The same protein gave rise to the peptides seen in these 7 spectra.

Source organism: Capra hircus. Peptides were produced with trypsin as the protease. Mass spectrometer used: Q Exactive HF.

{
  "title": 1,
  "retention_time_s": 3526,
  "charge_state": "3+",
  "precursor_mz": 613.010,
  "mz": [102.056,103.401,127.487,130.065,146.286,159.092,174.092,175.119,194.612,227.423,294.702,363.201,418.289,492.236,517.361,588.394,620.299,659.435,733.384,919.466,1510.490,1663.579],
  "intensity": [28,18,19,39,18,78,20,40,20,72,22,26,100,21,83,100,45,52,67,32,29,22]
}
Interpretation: (itraq8)-LVAAASTWLQETSR - confident
Peaks accounted for:
175.119,y1
363.201,y3
492.236,y4
620.299,y5
733.384,y6
919.466,y7
418.289,b1
517.361,b2
588.394,b3
659.435,b4
102.056,imm(E)
159.092,imm(W)

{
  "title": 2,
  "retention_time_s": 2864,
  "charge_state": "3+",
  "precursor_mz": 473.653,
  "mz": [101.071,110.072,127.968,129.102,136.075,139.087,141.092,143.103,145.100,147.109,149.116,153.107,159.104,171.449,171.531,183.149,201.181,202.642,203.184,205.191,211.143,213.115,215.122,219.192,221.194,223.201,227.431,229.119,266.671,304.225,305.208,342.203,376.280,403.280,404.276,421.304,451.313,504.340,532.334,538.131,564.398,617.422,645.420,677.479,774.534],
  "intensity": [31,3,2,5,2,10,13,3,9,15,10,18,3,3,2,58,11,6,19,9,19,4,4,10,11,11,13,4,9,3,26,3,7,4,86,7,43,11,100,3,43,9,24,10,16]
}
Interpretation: (itraq8)-VQIPILK(itraq8) - confident
Peaks accounted for:
451.313,y1
564.398,y2
677.479,y3
774.534,y4
404.276,b1
532.334,b2
645.420,b3
376.280,a1
504.340,a2
617.422,a3
183.149,int IP-28
211.143,int IP
101.071,imm(Q)
305.208,whole tag

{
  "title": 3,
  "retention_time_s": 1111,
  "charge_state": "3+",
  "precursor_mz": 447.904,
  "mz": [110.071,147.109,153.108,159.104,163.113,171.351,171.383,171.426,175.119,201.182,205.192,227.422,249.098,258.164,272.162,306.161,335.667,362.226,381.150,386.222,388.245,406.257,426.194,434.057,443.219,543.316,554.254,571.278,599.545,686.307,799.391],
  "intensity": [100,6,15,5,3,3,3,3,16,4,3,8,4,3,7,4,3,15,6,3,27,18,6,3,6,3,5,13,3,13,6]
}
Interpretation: (itraq8)-THIDQHMR - confident
Peaks accounted for:
175.119,y1
306.161,y2
443.219,y3
571.278,y4
686.307,y5
799.391,y6
406.257,b1
543.316,b2
272.162,b2^2
386.222,b4^2
426.194,y3-17
554.254,y4-17
381.150,int DQH
110.071,imm(H)

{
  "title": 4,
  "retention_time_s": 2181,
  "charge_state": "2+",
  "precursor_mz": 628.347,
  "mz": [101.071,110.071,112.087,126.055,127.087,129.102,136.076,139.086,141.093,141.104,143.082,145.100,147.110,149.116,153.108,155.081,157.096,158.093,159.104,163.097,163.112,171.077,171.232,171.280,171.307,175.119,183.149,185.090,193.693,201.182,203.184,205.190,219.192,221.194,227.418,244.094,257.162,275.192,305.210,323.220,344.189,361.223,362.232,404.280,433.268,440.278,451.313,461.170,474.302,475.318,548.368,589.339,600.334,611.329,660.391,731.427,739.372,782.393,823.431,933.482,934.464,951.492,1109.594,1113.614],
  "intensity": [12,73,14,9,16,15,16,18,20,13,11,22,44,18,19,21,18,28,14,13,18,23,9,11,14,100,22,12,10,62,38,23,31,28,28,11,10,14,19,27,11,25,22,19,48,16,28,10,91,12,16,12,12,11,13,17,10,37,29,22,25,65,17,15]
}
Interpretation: (itraq8)-QSFDLSVR - confident
Peaks accounted for:
175.119,y1
361.223,y3
474.302,y4
589.339,y5
823.431,y7
433.268,b1
782.393,b4
158.093,y1-17
257.162,y2-17
344.189,y3-17
101.071,imm(Q)
112.087,imm(R-17)
305.210,whole tag

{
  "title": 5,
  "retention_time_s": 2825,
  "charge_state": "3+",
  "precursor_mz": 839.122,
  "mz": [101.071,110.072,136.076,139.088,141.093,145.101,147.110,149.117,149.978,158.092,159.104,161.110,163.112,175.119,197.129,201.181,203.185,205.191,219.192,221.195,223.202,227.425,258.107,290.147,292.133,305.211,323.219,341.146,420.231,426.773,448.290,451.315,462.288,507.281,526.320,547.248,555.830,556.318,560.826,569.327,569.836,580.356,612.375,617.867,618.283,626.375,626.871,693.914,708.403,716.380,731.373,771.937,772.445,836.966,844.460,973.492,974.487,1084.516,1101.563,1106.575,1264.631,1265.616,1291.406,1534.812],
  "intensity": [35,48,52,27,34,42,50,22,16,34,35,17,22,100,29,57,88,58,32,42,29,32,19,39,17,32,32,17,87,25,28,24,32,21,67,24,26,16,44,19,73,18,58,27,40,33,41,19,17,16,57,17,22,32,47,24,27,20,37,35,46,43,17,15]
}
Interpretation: (itraq8)-DK(itraq8)AQSLYQELLAQEDR - confident
Peaks accounted for:
175.119,y1
290.147,y2
547.248,y4
618.283,y5
731.373,y6
844.460,y7
973.492,y8
1101.563,y9
1264.631,y10
426.773,b2^2
462.288,b3^2
526.320,b4^2
569.836,b5^2
626.375,b6^2
771.937,b8^2
158.092,y1-17
1084.516,y9-17
560.826,b5-18^2
617.867,b6-17^2
101.071,imm(Q)
136.076,imm(Y)
305.211,whole tag
626.871,b6^2 isotope
772.445,b8^2 isotope
974.487,y8 isotope

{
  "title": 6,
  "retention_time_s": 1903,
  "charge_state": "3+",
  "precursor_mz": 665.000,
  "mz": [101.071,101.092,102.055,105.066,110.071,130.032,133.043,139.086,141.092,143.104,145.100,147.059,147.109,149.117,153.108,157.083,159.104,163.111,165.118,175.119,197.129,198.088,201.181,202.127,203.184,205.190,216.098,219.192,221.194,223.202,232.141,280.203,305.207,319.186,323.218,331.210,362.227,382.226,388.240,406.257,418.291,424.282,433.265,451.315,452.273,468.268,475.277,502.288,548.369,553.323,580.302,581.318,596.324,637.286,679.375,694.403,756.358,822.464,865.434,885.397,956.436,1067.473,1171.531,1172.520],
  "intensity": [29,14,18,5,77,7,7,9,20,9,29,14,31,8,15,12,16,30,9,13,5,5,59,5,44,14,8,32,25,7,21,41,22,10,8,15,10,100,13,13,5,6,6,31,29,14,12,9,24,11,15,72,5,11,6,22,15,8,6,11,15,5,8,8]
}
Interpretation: (itraq8)-FEIQSQAEC(cam)QHVGR - confident
Peaks accounted for:
175.119,y1
232.141,y2
331.210,y3
468.268,y4
596.324,y5
756.358,y6
885.397,y7
956.436,y8
1171.531,y10
452.273,b1
581.318,b2
694.403,b3
822.464,b4
1067.473,y9-17
424.282,a1
553.323,a2
101.071,imm(Q)
102.055,imm(E)
110.071,imm(H)
133.043,imm(C(cam))

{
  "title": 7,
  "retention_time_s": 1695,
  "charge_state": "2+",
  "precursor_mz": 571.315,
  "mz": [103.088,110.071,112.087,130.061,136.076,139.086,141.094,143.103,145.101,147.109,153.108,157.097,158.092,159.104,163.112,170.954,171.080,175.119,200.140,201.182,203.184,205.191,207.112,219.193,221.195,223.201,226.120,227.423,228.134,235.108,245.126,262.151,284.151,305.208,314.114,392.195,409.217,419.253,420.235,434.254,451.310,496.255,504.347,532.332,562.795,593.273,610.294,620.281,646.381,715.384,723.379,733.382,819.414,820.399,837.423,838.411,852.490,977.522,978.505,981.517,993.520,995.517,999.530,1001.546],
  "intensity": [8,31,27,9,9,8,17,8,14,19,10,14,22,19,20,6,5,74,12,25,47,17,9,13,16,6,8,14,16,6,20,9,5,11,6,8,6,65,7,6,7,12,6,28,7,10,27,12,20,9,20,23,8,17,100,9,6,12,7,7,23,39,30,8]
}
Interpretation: (itraq8)-NINSFSR - confident
Peaks accounted for:
175.119,y1
262.151,y2
409.217,y3
496.255,y4
610.294,y5
723.379,y6
419.253,b1
532.332,b2
646.381,b3
158.092,y1-17
245.126,y2-17
392.195,y3-17
593.273,y5-17
504.347,a2
562.795,p-17^2
112.087,imm(R-17)

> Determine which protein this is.
Apolipoprotein B (APOB, A0A452EWI1).